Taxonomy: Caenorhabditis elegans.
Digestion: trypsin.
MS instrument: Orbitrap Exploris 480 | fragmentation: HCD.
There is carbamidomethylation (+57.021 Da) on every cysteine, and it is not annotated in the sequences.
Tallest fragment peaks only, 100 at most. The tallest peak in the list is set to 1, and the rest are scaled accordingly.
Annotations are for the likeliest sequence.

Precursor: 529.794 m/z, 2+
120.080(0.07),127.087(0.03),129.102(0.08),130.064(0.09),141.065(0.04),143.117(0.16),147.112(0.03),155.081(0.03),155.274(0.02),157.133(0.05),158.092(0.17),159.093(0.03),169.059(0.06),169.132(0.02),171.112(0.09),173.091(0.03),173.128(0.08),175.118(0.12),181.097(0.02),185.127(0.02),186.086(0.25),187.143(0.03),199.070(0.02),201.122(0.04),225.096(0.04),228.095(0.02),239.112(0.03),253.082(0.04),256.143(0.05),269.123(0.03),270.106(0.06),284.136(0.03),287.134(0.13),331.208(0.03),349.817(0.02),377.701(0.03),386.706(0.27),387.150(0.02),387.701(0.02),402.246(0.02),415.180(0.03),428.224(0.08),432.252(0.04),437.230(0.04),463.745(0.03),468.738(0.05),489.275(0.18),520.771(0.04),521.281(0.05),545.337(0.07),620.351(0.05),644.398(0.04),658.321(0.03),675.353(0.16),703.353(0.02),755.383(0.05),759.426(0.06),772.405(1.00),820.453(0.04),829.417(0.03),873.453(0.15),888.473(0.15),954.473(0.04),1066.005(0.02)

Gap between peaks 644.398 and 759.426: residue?
Measured gap 115.028 versus residue mass 115.027: a match to aspartate (D).

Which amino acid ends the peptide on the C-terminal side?
Arginine, symbol R.

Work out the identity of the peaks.
y1+ +R	175.118
y3+ +GV	331.208
y4+ +T	432.252
y5+ +I	545.337
y6+ +V	644.398
y7+ +D	759.426
y8+ +E	888.473
b2+ +AV	171.112
b4+ +ED	415.180
y1-NH3+	158.092
a2+	143.117
p-NH3++	521.281
y1-NH3+ iso1	159.093

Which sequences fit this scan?
AVEDVITGVR
Probability: 0.99

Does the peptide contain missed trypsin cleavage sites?
None were missed.

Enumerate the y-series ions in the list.
y1, y3, y4, y5, y6, y7 and y8.